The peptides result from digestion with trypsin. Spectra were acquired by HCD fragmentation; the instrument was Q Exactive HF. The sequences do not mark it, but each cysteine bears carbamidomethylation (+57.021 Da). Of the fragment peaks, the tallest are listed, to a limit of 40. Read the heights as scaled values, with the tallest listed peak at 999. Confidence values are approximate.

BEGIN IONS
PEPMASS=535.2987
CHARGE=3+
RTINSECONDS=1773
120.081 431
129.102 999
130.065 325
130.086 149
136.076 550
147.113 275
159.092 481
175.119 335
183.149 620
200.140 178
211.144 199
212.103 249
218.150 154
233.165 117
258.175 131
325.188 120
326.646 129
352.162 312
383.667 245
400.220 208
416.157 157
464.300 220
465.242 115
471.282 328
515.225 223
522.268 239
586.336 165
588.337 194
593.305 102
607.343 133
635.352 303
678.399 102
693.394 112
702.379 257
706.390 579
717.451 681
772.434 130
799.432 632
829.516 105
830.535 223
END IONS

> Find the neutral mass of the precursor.
1602.874 Da, calculated as (m/z − 1.00728) × 3.

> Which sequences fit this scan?
VDHIGIAVPNLQEAK [99%]

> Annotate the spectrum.
129.10 y1-H2O, 130.09 y1-NH3, 147.11 y1, 200.14 y2-H2O, 218.15 y2, 325.19 int(PNL), 352.16 b3, 400.22 y7++, 465.24 b4, 522.27 b5, 588.34 y5, 635.35 b6, 678.40 a7, 702.38 y6, 706.39 b7, 799.43 y7

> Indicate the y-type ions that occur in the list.
y1, y2, y5, y6 and y7.

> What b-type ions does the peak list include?
b3, b4, b5, b6 and b7.

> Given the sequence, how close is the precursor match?
The m/z should be 535.2983 in theory, so the error is +0.8 ppm.

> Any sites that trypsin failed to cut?
No missed sites.